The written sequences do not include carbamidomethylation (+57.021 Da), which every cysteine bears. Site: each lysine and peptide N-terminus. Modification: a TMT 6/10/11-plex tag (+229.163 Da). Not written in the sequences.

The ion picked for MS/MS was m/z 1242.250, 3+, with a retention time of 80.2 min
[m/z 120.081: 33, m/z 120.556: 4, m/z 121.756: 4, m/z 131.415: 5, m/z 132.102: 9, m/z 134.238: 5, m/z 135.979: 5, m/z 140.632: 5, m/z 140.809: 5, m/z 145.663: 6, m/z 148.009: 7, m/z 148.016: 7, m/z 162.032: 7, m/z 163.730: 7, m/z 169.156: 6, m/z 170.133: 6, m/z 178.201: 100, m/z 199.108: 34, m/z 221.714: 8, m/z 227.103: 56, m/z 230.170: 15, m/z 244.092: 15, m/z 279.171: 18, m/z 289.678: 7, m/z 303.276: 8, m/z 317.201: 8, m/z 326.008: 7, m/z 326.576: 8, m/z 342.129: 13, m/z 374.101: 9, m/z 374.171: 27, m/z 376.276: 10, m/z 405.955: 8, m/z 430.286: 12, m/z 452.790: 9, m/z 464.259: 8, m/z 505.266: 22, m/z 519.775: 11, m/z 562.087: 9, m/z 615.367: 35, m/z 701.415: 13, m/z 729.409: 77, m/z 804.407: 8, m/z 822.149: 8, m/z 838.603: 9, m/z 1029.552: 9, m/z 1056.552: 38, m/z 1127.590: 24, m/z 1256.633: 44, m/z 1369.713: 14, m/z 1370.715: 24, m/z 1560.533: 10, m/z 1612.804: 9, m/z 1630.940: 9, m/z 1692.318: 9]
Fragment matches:
132.102,y1
279.171,y2
505.266,y4
317.201,b1
430.286,b2
615.367,b4
729.409,b5
1056.552,b8
1127.590,b9
1256.633,b10
1369.713,b11
1612.804,b13
701.415,a5
244.092,int ADG
374.171,int FPE
120.081,immonium F
230.170,cleaved tag
1370.715,b11 isotope
Top hit: SLGQNPTEAELQDM[Oxidation]INEVDADGNGTIDFPEFL [very likely, 90%]
PTMs: oxidation on M14
Formula: C157[13C]4H247N38[15N]O60S
Calculated mass: 3723.7301 Da
Intensity explained: 49%
Backbone bonds with an ion: 12 of 31
Termini: one end was not made by the enzyme
Stretches of unproven order: G3-Q4, P6-E8, Q12-D13, M14-F28, P29-E30

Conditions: This one is from Mus musculus. Experimental condition: run type: fraction series; material: liver; genotype: Hlcs floxed; time: 24 h fasted; tmt mix: eGFP-injected control and iCre-injected Hlcs liver knockout; fraction: 19. Proteins were proteolysed with trypsin. Instrument and fragmentation method: Orbitrap Fusion Lumos, HCD.